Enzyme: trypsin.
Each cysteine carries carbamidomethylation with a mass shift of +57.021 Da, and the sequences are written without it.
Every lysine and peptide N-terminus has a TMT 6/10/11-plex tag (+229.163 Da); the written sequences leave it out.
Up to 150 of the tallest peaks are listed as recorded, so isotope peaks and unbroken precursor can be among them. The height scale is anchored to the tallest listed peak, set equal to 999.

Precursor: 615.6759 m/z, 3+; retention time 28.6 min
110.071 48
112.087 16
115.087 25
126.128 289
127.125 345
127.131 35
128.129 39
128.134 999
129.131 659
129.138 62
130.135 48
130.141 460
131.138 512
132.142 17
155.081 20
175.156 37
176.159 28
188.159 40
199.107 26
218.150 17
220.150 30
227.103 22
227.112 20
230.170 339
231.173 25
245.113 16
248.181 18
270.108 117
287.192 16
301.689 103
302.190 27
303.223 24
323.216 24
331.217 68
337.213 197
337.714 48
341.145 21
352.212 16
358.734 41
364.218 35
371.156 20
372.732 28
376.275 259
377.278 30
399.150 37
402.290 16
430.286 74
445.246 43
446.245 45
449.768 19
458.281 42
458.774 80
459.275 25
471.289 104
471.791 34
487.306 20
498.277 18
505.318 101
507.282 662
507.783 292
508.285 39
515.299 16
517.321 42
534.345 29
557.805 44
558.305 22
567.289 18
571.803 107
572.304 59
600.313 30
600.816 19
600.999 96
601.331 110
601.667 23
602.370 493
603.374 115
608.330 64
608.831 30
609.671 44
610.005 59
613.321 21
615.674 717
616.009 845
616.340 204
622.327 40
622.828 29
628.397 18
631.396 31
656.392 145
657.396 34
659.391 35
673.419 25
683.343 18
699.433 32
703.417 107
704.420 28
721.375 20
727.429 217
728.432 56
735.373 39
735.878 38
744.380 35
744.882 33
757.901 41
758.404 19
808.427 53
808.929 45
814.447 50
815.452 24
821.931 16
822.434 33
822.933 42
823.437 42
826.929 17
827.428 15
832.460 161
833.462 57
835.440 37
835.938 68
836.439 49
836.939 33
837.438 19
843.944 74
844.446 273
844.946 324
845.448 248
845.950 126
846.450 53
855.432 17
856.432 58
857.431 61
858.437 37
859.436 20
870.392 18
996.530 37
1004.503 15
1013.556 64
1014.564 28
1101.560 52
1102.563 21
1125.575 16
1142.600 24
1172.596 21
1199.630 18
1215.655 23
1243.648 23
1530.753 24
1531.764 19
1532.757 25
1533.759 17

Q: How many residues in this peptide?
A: It has 13 residues.

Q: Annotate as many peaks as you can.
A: 376.28 = y1 +K | 505.32 = y2 +E | 602.37 = y3 +P | 301.69 = y3 2+ | 703.42 = y4 +T | 352.21 = y4 2+ | 832.46 = y5 +E | 1004.50 = y7 +GD | 1101.56 = y8 +P | 1172.60 = y9 +A | 757.90 = y12 2+ +VSR | 331.22 = b1 +T | 430.29 = b2 +V | 517.32 = b3 +S | 673.42 = b4 +R | 337.21 = b4 2+ | 372.73 = b5 2+ +A | 449.77 = b7 2+ +PG | 1013.56 = b8 +D | 507.28 = b8 2+ | 1142.60 = b9 +E | 571.80 = b9 2+ | 1243.65 = b10 +T | 622.33 = b10 2+ | 735.37 = b12 2+ +PE | 487.31 = y2-H2O | 814.45 = y5-H2O | 656.39 = b4-NH3 | 727.43 = b5-NH3 | 364.22 = b5-NH3 2+ | 996.53 = b8-NH3 | 498.28 = b8-H2O 2+ | 1125.58 = b9-NH3 | 613.32 = b10-H2O 2+ | 303.22 = a1 | 402.29 = a2 | 1215.66 = a10 | 609.67 = p-H2O 3+ | 610.01 = p-NH3 3+ | 615.67 = p 3+ | 155.08 = internal PG | 199.11 = internal TP | 227.10 = internal PE | 270.11 = internal PGD | 341.15 = internal APGD | 399.15 = internal PGDE | 112.09 = immonium R-NH3 | 230.17 = tag ion | 126.13 = tag reporter | 127.13 = tag reporter | 127.13 = tag reporter | 128.13 = tag reporter | 128.13 = tag reporter | 129.13 = tag reporter | 129.14 = tag reporter | 130.14 = tag reporter | 130.14 = tag reporter | 131.14 = tag reporter | 132.14 = tag reporter 13C | 231.17 = tag ion 13C | 302.19 = y3 2+ 13C | 337.71 = b4 2+ 13C | 377.28 = y1 13C | 507.78 = b8 2+ 13C | 508.29 = b8 2+ 13C2 | 572.30 = b9 2+ 13C | 603.37 = y3 13C | 616.01 = p 3+ 13C | 616.34 = p 3+ 13C2 | 622.83 = b10 2+ 13C | 657.40 = b4-NH3 13C | 704.42 = y4 13C | 728.43 = b5-NH3 13C | 735.88 = b12 2+ 13C | 758.40 = y12 2+ 13C | 815.45 = y5-H2O 13C | 833.46 = y5 13C | 1014.56 = b8 13C | 1102.56 = y8 13C

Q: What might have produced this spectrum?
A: TVSRAPGDETPEK, 0.99

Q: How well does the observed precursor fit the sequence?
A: The error is +0.7 ppm relative to the theoretical m/z of 615.6755.

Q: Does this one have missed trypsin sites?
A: After R4; 1 in total.